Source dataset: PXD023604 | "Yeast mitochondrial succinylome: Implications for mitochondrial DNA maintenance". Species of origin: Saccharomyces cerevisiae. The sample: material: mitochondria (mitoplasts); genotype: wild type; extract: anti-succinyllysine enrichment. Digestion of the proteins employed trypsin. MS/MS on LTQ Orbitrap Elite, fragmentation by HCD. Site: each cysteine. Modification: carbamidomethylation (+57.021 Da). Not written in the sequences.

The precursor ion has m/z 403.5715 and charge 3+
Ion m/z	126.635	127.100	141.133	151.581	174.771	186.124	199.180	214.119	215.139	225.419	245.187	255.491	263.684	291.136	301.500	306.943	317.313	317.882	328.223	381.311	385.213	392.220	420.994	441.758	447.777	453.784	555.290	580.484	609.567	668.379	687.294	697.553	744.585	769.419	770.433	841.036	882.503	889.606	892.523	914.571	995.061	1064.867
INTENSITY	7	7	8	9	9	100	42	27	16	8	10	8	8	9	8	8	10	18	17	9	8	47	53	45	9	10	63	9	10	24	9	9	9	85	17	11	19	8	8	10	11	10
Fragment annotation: 555.290 -> y5; 668.379 -> y6 +L; 769.419 -> y7 +T; 385.213 -> y7²⁺; 882.503 -> y8 +I; 441.758 -> y8²⁺; 214.119 -> b2 +NV; 186.124 -> a2; 215.139 -> int. IT; 328.223 -> int. IIT
ID: NVIITLPHSSK, probability 99%
Modifications: none; Monoisotopic mass: 1207.6925 Da; Intensity explained: 49%; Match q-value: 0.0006; Protein match: Heme A synthase COX15 (COX15, P40086); Location: 458-468; Precursor neutral mass: 1207.693 Da; Order not shown by the fragments: N1-V2, P7-K11